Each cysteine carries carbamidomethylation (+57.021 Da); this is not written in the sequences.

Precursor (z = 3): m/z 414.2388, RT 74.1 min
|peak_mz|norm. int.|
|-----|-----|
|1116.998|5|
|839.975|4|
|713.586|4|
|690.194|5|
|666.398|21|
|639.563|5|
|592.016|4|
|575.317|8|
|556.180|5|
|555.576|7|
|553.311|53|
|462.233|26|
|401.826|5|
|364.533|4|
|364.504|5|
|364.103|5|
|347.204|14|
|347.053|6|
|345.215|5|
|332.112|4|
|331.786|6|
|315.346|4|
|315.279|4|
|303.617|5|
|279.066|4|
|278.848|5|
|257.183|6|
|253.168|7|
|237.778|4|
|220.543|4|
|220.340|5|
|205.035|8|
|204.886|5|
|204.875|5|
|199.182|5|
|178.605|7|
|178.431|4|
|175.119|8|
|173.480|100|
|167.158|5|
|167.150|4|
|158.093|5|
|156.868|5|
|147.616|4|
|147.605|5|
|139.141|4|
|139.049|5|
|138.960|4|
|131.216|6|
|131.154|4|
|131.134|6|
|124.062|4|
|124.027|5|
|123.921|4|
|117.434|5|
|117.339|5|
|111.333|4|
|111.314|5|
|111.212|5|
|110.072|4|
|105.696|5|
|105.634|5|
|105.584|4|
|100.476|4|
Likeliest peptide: LRPADLLDTAR
Confidence: secure, 99%
Mods: none
Monoisotopic mass: 1239.6935 Da
Precursor mass error: +0.8 ppm
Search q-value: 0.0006
Source protein: Radical SAM/B12 binding domain protein (DVU_3019, Q726T7)
Residues: 468-478
Observed mass: 1239.695 Da
Residues whose order the peaks leave open: L1-D5, T9-A10
Identified fragments:
175.119 y(1)
347.204 y(3)
462.233 y(4)
575.317 y(5)
553.311 b(5)
666.398 b(6)
158.093 y(1)-NH3
253.168 b(2)-NH3

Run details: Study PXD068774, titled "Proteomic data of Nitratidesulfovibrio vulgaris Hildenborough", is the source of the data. Biological source: Nitratidesulfovibrio vulgaris str. Hildenborough. Digestion protease: trypsin. Instrument and fragmentation method: Orbitrap Fusion, HCD.